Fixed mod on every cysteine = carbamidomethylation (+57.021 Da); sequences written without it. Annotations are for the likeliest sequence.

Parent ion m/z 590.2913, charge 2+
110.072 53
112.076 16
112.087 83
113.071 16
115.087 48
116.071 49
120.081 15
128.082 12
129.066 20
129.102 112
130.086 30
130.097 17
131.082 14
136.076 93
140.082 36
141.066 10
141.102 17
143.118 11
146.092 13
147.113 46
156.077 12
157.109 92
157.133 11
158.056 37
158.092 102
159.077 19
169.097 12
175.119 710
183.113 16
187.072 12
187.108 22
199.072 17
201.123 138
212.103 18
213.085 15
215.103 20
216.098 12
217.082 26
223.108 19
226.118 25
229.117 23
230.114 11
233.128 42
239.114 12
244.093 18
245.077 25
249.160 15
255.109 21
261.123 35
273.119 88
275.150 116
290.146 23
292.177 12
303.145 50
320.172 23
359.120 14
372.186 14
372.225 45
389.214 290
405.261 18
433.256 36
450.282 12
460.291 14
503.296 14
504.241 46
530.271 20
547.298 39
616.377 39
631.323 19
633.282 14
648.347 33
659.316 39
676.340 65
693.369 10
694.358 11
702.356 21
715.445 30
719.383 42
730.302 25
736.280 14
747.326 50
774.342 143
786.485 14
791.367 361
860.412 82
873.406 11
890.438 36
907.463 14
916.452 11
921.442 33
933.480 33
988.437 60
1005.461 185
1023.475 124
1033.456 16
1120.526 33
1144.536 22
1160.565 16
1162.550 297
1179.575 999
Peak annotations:
112.087,imm(R-NH3)
136.076,imm(Y)
157.109,y1-H2O
158.092,y1-NH3
175.119,y1
187.108,int DV-CO
215.103,int DV
216.098,int NE-CO
217.082,int ED-CO
244.093,int NE
245.077,int ED
273.119,y2-NH3
290.146,y2
292.177,a2
303.145,b2-NH3
320.172,b2
359.120,int NED
372.186,y3-NH3
389.214,y3
405.261,a3
433.256,b3
504.241,y4
530.271,b4-NH3
547.298,b4
633.282,y5
648.347,a5
659.316,b5-NH3
676.340,b5
730.302,y6-NH3
747.326,y6
774.342,b6-NH3
791.367,b6
860.412,y7
873.406,b7-NH3
890.438,b7
988.437,b8-NH3
1005.461,b8
1023.475,y8
1179.575,parent
First choice: RYINEDVDR [very high, 99%]
Molecular formula: C49H78N16O18
Monoisotopic mass: 1178.5680 Da
Explained intensity: 68%
Backbone bonds with an ion: 8 of 8
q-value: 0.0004
Residues the ladder does not order: none

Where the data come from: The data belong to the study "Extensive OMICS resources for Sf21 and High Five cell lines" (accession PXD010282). The study covers Spodoptera frugiperda and Trichoplusia ni. Sample conditions: strain: Sf21; material: cells; extract: tryptic peptides, high pH reversed-phase prefractionated; method: MaxQuant Andromeda peak list, HCD FTMS. Proteins were digested with trypsin. Multiply charged fragments may be listed at their singly charged m/z, since the data were charge-deconvoluted.